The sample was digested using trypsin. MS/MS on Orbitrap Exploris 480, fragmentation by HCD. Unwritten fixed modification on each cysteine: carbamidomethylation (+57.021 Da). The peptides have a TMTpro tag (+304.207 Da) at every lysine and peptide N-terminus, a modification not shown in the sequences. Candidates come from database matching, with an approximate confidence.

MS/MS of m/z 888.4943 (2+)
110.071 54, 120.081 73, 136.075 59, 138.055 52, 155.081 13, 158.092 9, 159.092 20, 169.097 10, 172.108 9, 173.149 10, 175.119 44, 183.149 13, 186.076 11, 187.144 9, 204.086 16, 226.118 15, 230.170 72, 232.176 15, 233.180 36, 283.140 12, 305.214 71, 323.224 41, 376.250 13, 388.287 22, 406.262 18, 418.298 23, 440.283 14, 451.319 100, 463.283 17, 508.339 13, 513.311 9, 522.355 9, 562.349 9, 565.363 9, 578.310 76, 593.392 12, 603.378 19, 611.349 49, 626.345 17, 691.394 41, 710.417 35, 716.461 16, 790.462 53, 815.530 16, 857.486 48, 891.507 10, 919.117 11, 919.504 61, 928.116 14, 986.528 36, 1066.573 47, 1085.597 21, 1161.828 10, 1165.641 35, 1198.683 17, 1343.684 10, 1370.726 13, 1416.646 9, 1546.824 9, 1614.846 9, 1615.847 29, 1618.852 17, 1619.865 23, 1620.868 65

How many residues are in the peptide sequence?
The peptide has 10 residues.

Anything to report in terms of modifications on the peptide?
No reportable modification.

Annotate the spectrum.
y1 = 451.319, y2 = 611.349, y3 = 710.417, y4 = 857.486, y5 = 986.528, y6 = 1085.597, y7 = 1198.683, y9 = 1370.726, b1 = 406.262, b2 = 463.283, b3 = 578.310, b4 = 691.394, b5 = 790.462, b6 = 919.504, b7 = 1066.573, b8 = 1165.641, a6 = 891.507, Imm-F = 120.081, tag ion = 305.214

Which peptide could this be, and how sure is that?
TGDIVEFVCK - 99%